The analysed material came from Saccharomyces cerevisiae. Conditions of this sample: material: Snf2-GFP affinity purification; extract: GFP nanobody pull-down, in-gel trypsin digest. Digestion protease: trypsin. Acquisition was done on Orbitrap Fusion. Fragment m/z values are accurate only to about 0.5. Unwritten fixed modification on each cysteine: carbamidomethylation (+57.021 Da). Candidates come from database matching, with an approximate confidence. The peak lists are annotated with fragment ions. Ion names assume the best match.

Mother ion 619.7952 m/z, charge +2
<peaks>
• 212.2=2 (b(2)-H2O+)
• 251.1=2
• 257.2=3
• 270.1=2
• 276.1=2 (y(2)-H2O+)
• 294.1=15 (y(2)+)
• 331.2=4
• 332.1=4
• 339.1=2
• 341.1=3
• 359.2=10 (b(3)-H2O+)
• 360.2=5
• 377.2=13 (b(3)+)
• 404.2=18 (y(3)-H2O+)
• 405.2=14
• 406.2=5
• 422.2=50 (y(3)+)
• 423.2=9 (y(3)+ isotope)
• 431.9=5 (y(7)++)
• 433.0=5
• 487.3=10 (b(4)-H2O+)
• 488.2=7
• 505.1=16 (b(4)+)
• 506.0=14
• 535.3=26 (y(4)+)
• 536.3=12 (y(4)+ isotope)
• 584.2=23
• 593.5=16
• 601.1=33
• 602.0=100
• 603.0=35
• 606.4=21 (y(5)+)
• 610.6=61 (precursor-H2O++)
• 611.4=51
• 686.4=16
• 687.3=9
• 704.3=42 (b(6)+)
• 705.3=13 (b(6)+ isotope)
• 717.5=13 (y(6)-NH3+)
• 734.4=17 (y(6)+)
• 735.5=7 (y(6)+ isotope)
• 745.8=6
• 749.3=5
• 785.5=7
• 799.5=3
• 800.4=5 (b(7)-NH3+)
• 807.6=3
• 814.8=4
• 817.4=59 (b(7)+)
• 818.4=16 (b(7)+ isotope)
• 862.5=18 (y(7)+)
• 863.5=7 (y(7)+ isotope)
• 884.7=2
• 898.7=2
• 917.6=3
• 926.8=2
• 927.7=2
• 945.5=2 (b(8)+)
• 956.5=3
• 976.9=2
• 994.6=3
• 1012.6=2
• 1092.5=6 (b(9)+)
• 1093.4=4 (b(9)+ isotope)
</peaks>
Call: [+27.9949]-NSFQQALQM[+15.9949]K (prob. 80%); else NS[+27.9949]FQQALQM[+15.9949]K (prob. 10%)
Protein: SWI/SNF global transcription activator complex subunit SWP82 (SWP82, P43554); Protein's organism: Saccharomyces cerevisiae